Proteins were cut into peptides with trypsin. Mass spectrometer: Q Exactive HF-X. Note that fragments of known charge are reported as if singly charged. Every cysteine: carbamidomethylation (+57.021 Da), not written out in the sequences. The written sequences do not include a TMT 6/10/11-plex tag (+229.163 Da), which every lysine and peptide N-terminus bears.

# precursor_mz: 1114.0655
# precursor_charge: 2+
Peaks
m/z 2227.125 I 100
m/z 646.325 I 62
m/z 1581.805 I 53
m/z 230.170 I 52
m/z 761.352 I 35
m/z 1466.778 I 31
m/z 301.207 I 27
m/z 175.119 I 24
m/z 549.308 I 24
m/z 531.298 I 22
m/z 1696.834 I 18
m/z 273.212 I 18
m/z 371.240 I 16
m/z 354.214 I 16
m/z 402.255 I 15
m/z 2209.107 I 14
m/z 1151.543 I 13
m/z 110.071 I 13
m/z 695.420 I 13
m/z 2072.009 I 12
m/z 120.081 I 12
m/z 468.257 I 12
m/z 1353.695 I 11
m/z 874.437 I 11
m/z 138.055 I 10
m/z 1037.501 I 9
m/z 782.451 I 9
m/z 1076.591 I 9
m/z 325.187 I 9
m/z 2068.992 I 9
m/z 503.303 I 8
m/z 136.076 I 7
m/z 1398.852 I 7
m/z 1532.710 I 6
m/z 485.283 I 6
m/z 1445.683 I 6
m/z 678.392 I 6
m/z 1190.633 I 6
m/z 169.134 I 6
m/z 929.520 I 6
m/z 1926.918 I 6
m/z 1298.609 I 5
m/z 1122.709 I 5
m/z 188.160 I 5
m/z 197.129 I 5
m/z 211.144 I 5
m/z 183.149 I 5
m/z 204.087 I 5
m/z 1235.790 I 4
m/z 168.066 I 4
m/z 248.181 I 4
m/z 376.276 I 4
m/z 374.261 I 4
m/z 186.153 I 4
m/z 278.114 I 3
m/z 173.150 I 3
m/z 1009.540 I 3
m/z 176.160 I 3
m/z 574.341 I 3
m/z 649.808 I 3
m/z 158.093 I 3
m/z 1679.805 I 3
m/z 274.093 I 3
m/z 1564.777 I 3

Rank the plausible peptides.
ATEN(+0.98)DIYNFFSPLNPVR, confident, 99%

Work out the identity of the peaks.
120.08: immonium F
136.08: immonium Y
158.09: y1-NH3
169.13: int. PV-CO
175.12: y1
183.15: int. PL-CO
197.13: int. PV
211.14: int. PL
230.17: tag ion
273.21: a1
278.11: int. YN
301.21: b1
325.19: int. PLN
354.21: y3-NH3
371.24: y3
374.26: a2
402.26: b2
468.26: y4-NH3
485.28: y4
503.30: a3
531.30: b3
646.33: b4
678.39: y6-NH3
695.42: y6
761.35: b5
782.45: y7
874.44: b6
929.52: y8
1037.50: b7
1076.59: y9
1151.54: b8
1190.63: y10
1298.61: b9
1353.70: y11
1445.68: b10
1466.78: y12
1532.71: b11
1564.78: y13-NH3
1581.81: y13
1679.81: y14-NH3
1696.83: y14
1926.92: y16
2227.13: p